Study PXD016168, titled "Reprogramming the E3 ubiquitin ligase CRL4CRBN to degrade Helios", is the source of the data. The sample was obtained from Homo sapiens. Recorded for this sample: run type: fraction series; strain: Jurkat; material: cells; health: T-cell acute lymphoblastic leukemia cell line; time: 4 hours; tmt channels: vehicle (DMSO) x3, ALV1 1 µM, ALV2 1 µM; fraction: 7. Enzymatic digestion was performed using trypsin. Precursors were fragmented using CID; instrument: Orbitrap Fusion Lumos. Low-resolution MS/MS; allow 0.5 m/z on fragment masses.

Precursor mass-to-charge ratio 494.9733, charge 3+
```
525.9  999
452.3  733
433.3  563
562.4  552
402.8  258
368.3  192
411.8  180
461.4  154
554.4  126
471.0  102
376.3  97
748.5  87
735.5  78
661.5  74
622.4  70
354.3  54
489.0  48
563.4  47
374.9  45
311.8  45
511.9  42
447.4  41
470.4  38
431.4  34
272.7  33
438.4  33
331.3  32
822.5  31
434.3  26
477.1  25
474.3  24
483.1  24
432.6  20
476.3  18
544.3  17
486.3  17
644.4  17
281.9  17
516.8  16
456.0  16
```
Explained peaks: 376.3 -> y1 | 433.3 -> y2 | 562.4 -> y3 | 661.5 -> y4 | 331.3 -> y4^2 | 748.5 -> y5 | 374.9 -> y5^2 | 431.4 -> y6^2 | 622.4 -> b4 | 311.8 -> b4^2 | 735.5 -> b5 | 368.3 -> b5^2 | 822.5 -> b6 | 411.8 -> b6^2 | 461.4 -> b7^2 | 525.9 -> b8^2 | 554.4 -> b9^2 | 402.8 -> b6-18^2 | 452.3 -> b7-18^2 | 438.4 -> a2 | 434.3 -> y2+i | 563.4 -> y3+i
Call: (tmt)-HVGVISVEGK(tmt), 99%
Calculated mass: 1481.8972 Da | Precursor mass error: +0.6 ppm | Intensity explained: 89% | Bond coverage: 6 of 9 | From protein: Kelch-like protein 8 (KLHL8, Q9P2G9) | Position in protein: 358-367 | Precursor neutral mass: 1481.898 Da | Order not fixed by the main ion series: H1-V4